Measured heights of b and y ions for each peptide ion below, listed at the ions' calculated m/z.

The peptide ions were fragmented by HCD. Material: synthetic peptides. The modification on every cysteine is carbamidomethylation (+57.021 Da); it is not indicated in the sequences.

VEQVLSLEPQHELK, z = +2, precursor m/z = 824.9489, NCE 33
147.113 7 y1
229.118 27 b2
260.197 6 y2
357.177 100 b3
389.239 2 y3
456.245 25 b4
497.272 1 y8²⁺
526.298 17 y4
540.788 3 y9²⁺
569.329 3 b5
597.330 2 y10²⁺
646.864 2 y11²⁺
654.357 3 y5
656.361 4 b6
695.354 2 b12²⁺
710.893 3 y12²⁺
751.410 84 y6
775.415 2 y13²⁺
880.452 22 y7
993.536 20 y8
1080.568 65 y9
1193.652 55 y10
1292.721 18 y11
1389.701 2 b12
1420.779 3 y12

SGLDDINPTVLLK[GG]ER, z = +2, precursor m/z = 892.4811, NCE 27
175.119 4 y1
258.145 3 b3
304.162 3 y2
373.172 7 b4
488.199 18 b5
546.299 8 y3
601.283 12 b6
659.383 10 y4
715.326 13 b7
772.468 26 y5
871.536 8 y6
972.584 8 y7
1012.495 5 b10
1069.636 100 y8
1125.579 2 b11
1183.679 62 y9
1238.663 2 b12
1296.763 10 y10
1411.790 5 y11

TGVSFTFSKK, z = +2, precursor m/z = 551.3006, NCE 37
147.113 15 y1
159.076 73 b2
258.145 18 b3
275.208 23 y2
345.177 8 b4
362.240 35 y3
379.216 3 y6²⁺
422.732 10 y7²⁺
472.266 5 y8²⁺
492.245 1 b5
500.777 5 y9²⁺
509.308 27 y4
610.356 40 y5
757.424 30 y6
844.456 100 y7
943.525 11 y8
1000.546 10 y9

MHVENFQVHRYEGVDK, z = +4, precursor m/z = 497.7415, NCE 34
147.113 53 y1
262.140 41 y2
269.107 100 b2
335.170 5 y8³⁺
361.208 2 y3
368.175 34 b3
379.668 6 b6²⁺
418.230 18 y4
433.722 10 y7²⁺
481.231 5 b11³⁺
497.218 20 b4
497.916 8 y12³⁺
502.251 72 y8²⁺
524.245 3 b12³⁺
547.272 5 y5
551.786 69 y9²⁺
573.953 2 y14³⁺
611.261 48 b5
614.618 2 b15³⁺
615.815 21 y10²⁺
619.639 11 y15³⁺
689.349 11 y11²⁺
710.336 9 y6
721.343 9 b11²⁺
746.371 18 y12²⁺
758.329 19 b6
810.892 15 y13²⁺
860.426 3 y14²⁺
866.437 9 y7
886.388 4 b7
1003.496 11 y8
1102.564 5 y9
1230.623 4 y10